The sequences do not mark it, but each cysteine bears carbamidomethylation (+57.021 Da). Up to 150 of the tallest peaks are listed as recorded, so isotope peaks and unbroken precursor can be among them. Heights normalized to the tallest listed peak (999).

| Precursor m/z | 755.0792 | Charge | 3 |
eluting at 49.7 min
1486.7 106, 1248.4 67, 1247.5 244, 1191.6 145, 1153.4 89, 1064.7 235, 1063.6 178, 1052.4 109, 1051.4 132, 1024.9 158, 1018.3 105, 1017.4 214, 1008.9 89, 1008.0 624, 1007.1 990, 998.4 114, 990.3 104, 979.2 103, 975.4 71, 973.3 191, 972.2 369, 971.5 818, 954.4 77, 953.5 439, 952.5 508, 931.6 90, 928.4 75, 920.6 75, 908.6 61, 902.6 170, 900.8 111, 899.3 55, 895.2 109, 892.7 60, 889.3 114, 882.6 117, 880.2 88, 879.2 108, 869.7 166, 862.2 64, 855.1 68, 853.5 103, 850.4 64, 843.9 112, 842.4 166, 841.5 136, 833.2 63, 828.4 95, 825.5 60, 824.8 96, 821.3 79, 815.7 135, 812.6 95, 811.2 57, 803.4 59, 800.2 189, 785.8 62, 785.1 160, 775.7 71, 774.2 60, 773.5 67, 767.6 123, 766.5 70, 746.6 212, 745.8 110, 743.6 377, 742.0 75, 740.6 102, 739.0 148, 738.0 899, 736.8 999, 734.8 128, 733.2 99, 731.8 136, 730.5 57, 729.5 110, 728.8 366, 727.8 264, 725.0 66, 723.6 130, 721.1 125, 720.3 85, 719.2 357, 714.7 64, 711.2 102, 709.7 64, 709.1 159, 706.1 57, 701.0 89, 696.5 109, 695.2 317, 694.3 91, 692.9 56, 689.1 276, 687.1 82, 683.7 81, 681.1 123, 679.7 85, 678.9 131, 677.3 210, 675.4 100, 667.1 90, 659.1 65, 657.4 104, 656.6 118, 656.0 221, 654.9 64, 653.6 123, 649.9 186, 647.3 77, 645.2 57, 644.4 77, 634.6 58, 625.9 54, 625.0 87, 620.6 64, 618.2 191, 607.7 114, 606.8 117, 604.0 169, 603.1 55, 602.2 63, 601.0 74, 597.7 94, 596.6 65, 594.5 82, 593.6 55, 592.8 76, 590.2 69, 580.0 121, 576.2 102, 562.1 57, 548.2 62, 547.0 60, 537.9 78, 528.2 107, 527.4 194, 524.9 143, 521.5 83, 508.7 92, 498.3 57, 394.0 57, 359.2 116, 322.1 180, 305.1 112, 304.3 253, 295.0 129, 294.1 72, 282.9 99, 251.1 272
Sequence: HLAPYLPSHPVVPTGGIPAPDK (99%)
Mods: none | Calculated mass: 2262.2161 Da | Bonds covered: 13 of 21 | Precursor neutral mass: 2262.216 Da | Order taken from the database: P4-Y5, P10-V11, P13-G16, P18-A19, P20-K22
Marked peaks: 251.1 b2 | 294.1 a3 | 322.1 b3 | 359.2 y3 | 508.7 b9(2+) | 527.4 y5 | 606.8 b11(2+) | 656.6 b12(2+) | 677.3 b6-H2O | 692.9 y14(2+) | 695.2 b6 | 736.8 y15(2+) | 785.1 y16(2+) | 812.6 b16(2+) | 841.5 y17(2+) | 952.5 y10 | 971.5 y19(2+) | 1007.1 y20(2+) | 1051.4 y11 | 1052.4 y11 iso1 | 1063.6 y21(2+) | 1247.5 y13 | 1248.4 y13 iso1

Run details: Digestion of the proteins employed trypsin. Fragmented by CID. Fragment masses are of low resolution, good to about 0.5 m/z.